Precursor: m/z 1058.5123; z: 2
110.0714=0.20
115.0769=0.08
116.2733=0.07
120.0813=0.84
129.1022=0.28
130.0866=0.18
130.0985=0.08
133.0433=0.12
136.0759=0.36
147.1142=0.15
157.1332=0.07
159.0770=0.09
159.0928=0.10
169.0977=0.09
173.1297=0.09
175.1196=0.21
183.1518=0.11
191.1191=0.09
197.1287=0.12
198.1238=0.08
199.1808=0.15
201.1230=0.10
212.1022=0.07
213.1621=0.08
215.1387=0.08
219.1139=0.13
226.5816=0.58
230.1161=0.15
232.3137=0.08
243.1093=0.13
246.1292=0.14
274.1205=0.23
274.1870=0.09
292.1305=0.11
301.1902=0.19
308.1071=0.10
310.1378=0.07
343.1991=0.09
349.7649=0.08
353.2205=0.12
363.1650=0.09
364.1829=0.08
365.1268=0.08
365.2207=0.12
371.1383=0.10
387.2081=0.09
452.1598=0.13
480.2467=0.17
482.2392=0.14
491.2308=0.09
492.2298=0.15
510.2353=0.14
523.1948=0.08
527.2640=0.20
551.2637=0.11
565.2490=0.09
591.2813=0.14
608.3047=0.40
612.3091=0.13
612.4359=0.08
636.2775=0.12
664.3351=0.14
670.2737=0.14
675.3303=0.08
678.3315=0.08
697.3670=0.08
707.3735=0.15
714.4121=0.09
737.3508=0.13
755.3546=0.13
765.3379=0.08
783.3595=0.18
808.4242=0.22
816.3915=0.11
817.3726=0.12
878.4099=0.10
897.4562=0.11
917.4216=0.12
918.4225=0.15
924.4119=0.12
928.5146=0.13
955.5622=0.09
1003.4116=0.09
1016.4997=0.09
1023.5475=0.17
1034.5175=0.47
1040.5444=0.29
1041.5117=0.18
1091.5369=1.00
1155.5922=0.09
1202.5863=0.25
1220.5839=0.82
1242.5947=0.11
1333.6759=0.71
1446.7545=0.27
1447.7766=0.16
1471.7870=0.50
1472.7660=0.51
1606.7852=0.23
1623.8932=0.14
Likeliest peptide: FASGFC[+57.0215]IIEGPETVQDFAK, very strong
Mods: carbamidomethylation on C6
Chemical formula: C96H142N22O30S
Calculated monoisotopic mass: 2114.9983 Da
Mass error: +5.6 ppm
Backbone bonds with an ion: 14 of 18
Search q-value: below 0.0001
Measured neutral mass: 2115.010 Da
Residues whose order the peaks leave open: F1-A2, S3-G4, P11-E12, F17-A18
Ions assigned:
ion	m/z
y1	147.1142
y3	365.2207
y4	480.2467
y5	608.3047
y6	707.3735
y7	808.4242
y9	1034.5175
y10	1091.5369
y11	1220.5839
y12	1333.6759
y13	1446.7545
y14	1606.7852
b2	219.1139
b4	363.1650
b5	510.2353
b6	670.2737
b7	783.3595
y1-H2O	129.1022
y1-NH3	130.0866
y2-NH3	201.1230
y5-NH3	591.2813
y9-H2O	1016.4997
y11-H2O	1202.5863
b5-H2O	492.2298
b7-H2O	765.3379
a2	191.1191
a5	482.2392
a7	755.3546
internal-AS	159.0770
internal-SGF-H2O	274.1205
internal-SGF	292.1305
internal-FC[+57.0215]	308.1071
internal-GFC[+57.0215]	365.1268
internal-C[+57.0215]II	387.2081
internal-SGFC[+57.0215]	452.1598
F immonium	120.0813
C(cam) immonium	133.0433

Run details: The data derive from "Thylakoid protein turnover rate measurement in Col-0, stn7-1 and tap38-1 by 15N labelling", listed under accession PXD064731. The sample was taken from Arabidopsis thaliana. The peptides result from digestion with trypsin. The fragmentation method was HCD, and the measurements were made on Orbitrap Exploris 240.